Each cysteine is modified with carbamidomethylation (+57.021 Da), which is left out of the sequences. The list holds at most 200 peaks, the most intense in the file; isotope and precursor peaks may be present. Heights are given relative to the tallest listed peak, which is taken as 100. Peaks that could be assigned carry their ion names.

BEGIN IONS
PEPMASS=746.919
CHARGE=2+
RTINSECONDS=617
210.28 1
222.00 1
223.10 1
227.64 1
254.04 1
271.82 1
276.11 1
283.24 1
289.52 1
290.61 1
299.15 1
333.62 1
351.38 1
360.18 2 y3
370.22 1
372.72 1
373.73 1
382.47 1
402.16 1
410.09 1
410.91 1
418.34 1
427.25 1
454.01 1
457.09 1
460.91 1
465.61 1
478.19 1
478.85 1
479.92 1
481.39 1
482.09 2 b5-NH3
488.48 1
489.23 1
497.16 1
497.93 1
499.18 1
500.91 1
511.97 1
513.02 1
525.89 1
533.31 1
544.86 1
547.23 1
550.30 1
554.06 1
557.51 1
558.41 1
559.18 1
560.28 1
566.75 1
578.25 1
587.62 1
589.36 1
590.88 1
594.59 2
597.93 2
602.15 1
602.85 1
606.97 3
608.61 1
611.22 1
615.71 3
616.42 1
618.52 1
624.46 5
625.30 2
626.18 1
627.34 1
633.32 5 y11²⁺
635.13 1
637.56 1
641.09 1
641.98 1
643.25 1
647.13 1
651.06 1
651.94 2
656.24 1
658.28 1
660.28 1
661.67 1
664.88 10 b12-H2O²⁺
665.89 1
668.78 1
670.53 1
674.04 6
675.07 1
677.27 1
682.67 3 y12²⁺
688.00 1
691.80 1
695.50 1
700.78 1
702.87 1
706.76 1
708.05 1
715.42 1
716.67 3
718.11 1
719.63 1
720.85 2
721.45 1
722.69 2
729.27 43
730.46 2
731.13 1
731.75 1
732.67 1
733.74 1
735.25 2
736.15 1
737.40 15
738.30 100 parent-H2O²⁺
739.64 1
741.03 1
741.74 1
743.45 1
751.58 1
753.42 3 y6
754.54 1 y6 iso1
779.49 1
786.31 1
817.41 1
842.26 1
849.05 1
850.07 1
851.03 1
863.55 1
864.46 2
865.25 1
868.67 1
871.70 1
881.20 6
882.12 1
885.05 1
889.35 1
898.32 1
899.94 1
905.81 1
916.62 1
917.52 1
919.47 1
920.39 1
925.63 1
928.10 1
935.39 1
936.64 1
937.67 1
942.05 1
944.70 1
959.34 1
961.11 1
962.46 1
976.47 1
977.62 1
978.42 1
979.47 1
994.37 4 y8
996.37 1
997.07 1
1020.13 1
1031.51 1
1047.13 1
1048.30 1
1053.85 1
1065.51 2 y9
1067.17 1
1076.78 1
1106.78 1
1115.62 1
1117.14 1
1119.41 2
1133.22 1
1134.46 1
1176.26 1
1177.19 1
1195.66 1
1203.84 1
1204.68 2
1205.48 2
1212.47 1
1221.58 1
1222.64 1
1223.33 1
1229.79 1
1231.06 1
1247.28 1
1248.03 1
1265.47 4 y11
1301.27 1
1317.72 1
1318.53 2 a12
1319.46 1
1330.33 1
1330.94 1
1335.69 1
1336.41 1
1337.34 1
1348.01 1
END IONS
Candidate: QVAEALQKQHNVK - 0.99
Molecular formula: C64H109N21O20
Monoisotopic mass: 1491.8158 Da
Source protein: Large ribosomal subunit protein bL9 (rplI, A0A2T5III4)
Protein positions: 98-110

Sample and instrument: Sample origin: Trichococcus patagoniensis. Sample details: strain: DSM 18806T; material: cells; treatment: growth at 0 °C; extract: French press lysate, in-gel tryptic digest; fraction: gel slice d. Cleaved with trypsin. Instrument used: LTQ Orbitrap. Fragmentation used: CID. Fragment m/z values are accurate only to about 0.5.